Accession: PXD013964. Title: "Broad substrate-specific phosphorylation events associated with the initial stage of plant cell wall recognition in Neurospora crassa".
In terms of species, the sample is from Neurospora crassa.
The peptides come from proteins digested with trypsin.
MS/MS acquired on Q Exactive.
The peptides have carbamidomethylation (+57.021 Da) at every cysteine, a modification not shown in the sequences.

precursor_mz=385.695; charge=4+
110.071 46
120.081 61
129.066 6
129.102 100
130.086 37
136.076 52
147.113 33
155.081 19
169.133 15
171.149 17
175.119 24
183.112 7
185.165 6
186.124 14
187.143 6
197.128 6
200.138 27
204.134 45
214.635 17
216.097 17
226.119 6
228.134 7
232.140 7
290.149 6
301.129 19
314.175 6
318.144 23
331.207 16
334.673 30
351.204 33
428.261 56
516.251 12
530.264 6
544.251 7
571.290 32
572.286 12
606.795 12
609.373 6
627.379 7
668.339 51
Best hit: TNLDKYHPGYFGK, near certain
Modified residues: none; Matched intensity: 72%; Bond coverage: 6 of 12; Protein: Large ribosomal subunit protein uL15 (rpl-28, P08978); Protein's organism: Neurospora crassa; Order not fixed by the main ion series: T1-N2, L3-H7, G9-Y10
Annotation:
110.071  imm H
120.081  imm F
129.102  y1-H2O
130.086  y1-NH3
136.076  imm Y
147.113  y1
155.081  int PG
186.124  y2-H2O
200.138  int NL-CO
204.134  y2
216.097  b2
228.134  int NL
301.129  int YH
318.144  int PGY
334.673  y6++
351.204  y3
544.251  int DKYH
571.290  y5
668.339  y6